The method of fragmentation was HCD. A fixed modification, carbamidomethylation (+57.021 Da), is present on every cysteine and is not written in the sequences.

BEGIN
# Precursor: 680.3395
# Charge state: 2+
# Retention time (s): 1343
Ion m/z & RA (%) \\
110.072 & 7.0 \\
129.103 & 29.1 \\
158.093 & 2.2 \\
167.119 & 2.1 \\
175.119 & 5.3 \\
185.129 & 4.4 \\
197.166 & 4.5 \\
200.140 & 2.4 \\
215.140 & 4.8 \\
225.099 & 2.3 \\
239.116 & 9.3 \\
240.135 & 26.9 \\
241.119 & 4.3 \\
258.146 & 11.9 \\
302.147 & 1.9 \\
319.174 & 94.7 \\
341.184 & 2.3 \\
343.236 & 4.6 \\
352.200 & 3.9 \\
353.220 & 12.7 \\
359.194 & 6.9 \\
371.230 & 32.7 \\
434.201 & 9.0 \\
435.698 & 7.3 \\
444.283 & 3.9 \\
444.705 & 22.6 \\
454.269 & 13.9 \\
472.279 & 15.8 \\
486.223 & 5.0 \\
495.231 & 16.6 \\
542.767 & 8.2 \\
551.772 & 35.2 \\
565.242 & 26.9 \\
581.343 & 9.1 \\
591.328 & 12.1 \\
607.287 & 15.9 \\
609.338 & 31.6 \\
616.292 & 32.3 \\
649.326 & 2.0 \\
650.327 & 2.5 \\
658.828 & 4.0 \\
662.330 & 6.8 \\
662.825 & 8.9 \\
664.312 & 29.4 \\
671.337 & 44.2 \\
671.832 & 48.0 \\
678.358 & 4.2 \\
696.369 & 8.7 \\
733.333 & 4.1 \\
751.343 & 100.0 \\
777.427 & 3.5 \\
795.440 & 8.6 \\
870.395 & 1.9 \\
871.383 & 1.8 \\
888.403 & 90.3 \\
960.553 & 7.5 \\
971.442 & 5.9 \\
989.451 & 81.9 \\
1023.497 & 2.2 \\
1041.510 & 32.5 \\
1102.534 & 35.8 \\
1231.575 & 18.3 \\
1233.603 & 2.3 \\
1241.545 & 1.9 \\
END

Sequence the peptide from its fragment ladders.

Given a precursor m/z of 680.3395 and a charge of 2+, the neutral mass equals 1358.664 Da.

y series from the C-terminal end, starting value H2O + H+ (19.018):
y1 175.119: +156.101 = R
y3 319.174: +144.055 = maybe G + S; order not shown
y4 434.201: +115.027 = D
y5 565.242: +131.041 = M
y6 664.312: +99.070 = V
y7 751.343: +87.031 = S
y8 888.403: +137.060 = H
y9 989.451: +101.048 = T
y10 1102.534: +113.083 = L/I
y11 1231.575: +129.041 = E
Gap from the last y ion to MH+: 128.10 = K

Start at 1.007 (a proton) and follow the b series from the N-terminus:
b2 258.146: +257.139 = maybe E + K, or R + T; order not shown
b3 371.230: +113.084 = L/I
b4 472.279: +101.049 = T
b5 609.338: +137.059 = H
b6 696.369: +87.031 = S
b7 795.440: +99.071 = V
b9 1041.510: +246.070 = maybe D + M; order not shown
Step from the final b ion to the whole peptide (MH+ - H2O): 300.15 = a gap of unknown composition

So far the sequence reads KELTHSVMD<gap 144.055>R, with masses in place of the unread parts. Leu and Ile weigh the same, so both are written L.

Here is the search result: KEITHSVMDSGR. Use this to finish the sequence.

- SG: calculated 144.053, observed 144.055
Whole peptide: calculated 1358.661 Da, measured 1358.664.

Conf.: high, 99%
Peaks accounted for: 175.119 is y1 | 319.174 is y3 | 434.201 is y4 | 565.242 is y5 | 664.312 is y6 | 751.343 is y7 | 888.403 is y8 | 444.705 is y8 2+ | 989.451 is y9 | 495.231 is y9 2+ | 1102.534 is y10 | 551.772 is y10 2+ | 1231.575 is y11 | 616.292 is y11 2+ | 258.146 is b2 | 371.230 is b3 | 472.279 is b4 | 609.338 is b5 | 696.369 is b6 | 795.440 is b7 | 1041.510 is b9 | 158.093 is y1-NH3 | 302.147 is y3-NH3 | 733.333 is y7-H2O | 870.395 is y8-H2O | 871.383 is y8-NH3 | 435.698 is y8-H2O 2+ | 971.442 is y9-H2O | 486.223 is y9-H2O 2+ | 542.767 is y10-H2O 2+ | 607.287 is y11-H2O 2+ | 240.135 is b2-H2O | 241.119 is b2-NH3 | 353.220 is b3-H2O | 454.269 is b4-H2O | 591.328 is b5-H2O | 678.358 is b6-H2O | 777.427 is b7-H2O | 1023.497 is b9-H2O | 343.236 is a3 | 444.283 is a4 | 581.343 is a5 | 671.337 is precursor-H2O 2+ | 671.832 is precursor-NH3 2+ | 215.140 is IT internal | 225.099 is HS internal | 239.116 is TH internal | 352.200 is ITH internal | 110.072 is H immonium